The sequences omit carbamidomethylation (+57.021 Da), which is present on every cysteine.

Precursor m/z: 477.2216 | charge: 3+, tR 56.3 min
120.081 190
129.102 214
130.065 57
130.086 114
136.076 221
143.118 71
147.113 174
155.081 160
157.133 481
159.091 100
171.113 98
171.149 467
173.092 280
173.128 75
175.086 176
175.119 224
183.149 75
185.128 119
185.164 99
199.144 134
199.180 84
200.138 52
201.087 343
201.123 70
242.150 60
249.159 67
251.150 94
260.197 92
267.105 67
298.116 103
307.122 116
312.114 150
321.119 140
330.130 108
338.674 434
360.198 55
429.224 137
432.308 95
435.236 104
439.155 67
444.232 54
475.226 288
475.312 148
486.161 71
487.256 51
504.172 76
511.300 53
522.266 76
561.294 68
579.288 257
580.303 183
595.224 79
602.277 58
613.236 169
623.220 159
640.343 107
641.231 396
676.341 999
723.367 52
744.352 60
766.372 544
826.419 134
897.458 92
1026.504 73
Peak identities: 136.076 imm(Y); 159.091 imm(W); 175.086 a1; 175.119 y1; 312.114 b5-H2O²⁺; 321.119 b5²⁺; 338.674 y6²⁺; 435.236 y3; 439.155 int(GDEH); 486.161 b4-H2O; 504.172 b4; 522.266 y4; 579.288 y5; 613.236 a5; 623.220 b5-H2O; 641.231 b5; 676.341 y6
Candidate peptides:
#1 W(ox)GDEHIPGSPYR - moderate, 70%

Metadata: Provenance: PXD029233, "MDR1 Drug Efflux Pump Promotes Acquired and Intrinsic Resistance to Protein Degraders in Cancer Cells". The sample under study is from Homo sapiens. The sample: strain: SUM159; material: cancer cells; resistance: MZ1-resistant; extract: total proteome. Peptides were produced with trypsin as the protease. Peptides were fragmented with HCD.